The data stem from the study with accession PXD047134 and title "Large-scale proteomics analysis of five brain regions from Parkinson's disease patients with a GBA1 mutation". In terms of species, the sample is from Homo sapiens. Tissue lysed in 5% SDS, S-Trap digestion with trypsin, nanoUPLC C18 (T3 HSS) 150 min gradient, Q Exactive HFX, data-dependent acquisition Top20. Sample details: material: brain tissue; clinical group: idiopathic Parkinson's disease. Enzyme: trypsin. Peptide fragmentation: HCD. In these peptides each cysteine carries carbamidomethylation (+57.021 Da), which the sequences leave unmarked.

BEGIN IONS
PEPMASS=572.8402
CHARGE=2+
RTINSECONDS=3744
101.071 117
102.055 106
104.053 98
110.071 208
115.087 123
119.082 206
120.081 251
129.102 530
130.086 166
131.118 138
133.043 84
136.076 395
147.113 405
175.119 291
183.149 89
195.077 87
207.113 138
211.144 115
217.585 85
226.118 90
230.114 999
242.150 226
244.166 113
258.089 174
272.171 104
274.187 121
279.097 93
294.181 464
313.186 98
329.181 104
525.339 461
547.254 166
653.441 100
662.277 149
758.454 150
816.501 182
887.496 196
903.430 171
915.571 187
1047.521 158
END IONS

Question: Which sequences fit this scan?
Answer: TQVYKPPALK (firm)

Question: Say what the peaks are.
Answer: b2 at 230.114, y1-H2O at 129.102, y5 at 525.339, y1 at 147.113, imm(Y) at 136.076, y8 at 915.571, y7 at 816.501, y1-NH3 at 130.086, imm(Q) at 101.071, b3 at 329.181, y6 at 653.441